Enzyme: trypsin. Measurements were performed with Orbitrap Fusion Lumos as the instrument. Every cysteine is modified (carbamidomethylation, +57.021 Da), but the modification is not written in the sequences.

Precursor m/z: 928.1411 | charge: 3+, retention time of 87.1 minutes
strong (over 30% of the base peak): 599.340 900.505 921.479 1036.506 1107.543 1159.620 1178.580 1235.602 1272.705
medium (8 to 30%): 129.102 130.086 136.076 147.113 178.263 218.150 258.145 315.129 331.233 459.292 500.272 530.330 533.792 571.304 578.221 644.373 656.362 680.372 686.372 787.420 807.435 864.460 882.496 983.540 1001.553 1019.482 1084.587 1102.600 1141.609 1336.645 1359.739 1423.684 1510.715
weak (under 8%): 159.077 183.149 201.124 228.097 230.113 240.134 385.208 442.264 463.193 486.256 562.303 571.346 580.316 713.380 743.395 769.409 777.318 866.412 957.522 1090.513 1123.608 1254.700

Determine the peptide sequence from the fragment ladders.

In neutral form, the 3+ precursor at m/z 928.1411 has a mass of 2781.401 Da.

The y ions, taken from the C-terminus, build up from water plus a proton (19.018):
y1 147.113: +128.095 = K
y2 218.150: +71.037 = A
y3 331.233: +113.083 = L/I
y4 459.292: +128.059 = Q
y5 530.330: +71.038 = A
y6 644.373: +114.043 = N
y7 807.435: +163.062 = Y
y8 864.460: +57.025 = G
y9 921.479: +57.019 = G
y10 1036.506: +115.027 = D
y11 1107.543: +71.037 = A
y12 1178.580: +71.037 = A
y13 1235.602: +57.022 = G
y14 1336.645: +101.043 = T
y15 1423.684: +87.039 = S
y16 1510.715: +87.031 = S
What remains between the final y ion and the whole peptide (MH+)? 1271.69 = a gap, not read here

For the b series, read from the N-terminus and start from a proton (1.007):
b2 258.145: +257.138 = perhaps E + K, or R + T (order unknown)
b4 500.272: +242.127 = perhaps E + L/I, or K + N (order unknown)
b5 599.340: +99.068 = V
b6 686.372: +87.032 = S
b7 787.420: +101.048 = T
b8 900.505: +113.085 = L/I
b9 1001.553: +101.048 = T
b10 1102.600: +101.047 = T
b11 1159.620: +57.020 = G
b12 1272.705: +113.085 = L/I
b13 1359.739: +87.034 = S

The steps fix (257.138 Da)(242.127 Da)VSTLTTGLSSTGAADGGYNAQLAK, where a mass stands for residues that they leave open. Leu and Ile weigh the same, so both are written L.

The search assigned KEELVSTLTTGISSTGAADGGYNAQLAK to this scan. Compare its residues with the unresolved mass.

257.138 = KE (calculated 257.138)
242.127 = EL (calculated 242.127)
Calculated mass 2781.403 Da; observed 2781.401 Da.

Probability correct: 99%
Peak labels:
mz,ion
147.113,y1
218.150,y2
331.233,y3
459.292,y4
530.330,y5
644.373,y6
807.435,y7
864.460,y8
921.479,y9
1036.506,y10
1107.543,y11
1178.580,y12
1235.602,y13
1336.645,y14
1423.684,y15
1510.715,y16
258.145,b2
500.272,b4
599.340,b5
686.372,b6
787.420,b7
900.505,b8
1001.553,b9
1102.600,b10
1159.620,b11
580.316,b11++
1272.705,b12
1359.739,b13
680.372,b13++
129.102,y1-H2O
130.086,y1-NH3
201.124,y2-NH3
442.264,y4-NH3
1019.482,y10-NH3
1090.513,y11-NH3
240.134,b2-H2O
769.409,b7-H2O
385.208,b7-H2O++
882.496,b8-H2O
983.540,b9-H2O
1084.587,b10-H2O
1141.609,b11-H2O
571.304,b11-H2O++
1254.700,b12-H2O
571.346,a5
159.077,internal-TG
230.113,internal-TGA
315.129,internal-GAAD
136.076,immonium Y